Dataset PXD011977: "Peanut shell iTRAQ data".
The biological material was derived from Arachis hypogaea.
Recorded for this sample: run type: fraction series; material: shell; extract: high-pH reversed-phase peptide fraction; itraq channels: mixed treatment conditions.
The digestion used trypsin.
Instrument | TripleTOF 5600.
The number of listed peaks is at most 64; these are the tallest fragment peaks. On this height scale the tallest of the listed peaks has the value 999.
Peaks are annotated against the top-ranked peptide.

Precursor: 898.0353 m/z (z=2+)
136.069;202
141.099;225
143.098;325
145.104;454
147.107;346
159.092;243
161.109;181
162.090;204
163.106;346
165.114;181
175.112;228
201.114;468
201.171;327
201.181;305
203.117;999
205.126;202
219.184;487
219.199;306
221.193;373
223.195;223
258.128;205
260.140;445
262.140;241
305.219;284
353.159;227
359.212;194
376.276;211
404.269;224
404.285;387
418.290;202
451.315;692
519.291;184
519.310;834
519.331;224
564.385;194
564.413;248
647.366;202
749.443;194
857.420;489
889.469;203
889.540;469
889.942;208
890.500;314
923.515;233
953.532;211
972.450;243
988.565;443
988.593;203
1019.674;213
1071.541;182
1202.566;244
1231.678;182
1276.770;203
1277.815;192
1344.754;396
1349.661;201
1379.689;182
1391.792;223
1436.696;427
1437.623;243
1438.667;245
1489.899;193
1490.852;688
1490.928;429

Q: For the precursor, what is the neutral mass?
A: By the relation M = (m/z − 1.00728) × 2, M is 1794.056 Da.

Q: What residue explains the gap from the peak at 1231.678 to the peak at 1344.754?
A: The two peaks differ by 113.076; this matches leucine or isoleucine (L/I), residue mass 113.084.

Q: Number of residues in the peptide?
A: The peptide has 10 residues.

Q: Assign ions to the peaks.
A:
404.285  b1
451.315  y1
519.310  b2
564.413  y2
647.366  b3
889.540  y5-17
988.565  b6
1231.678  b8
1276.770  y8
1344.754  b9
1391.792  y9

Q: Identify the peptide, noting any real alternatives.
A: (itraq8)-VDQELVNEIK(itraq8)
Assignment confidence: high

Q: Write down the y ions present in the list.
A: y1, y2, y8 and y9.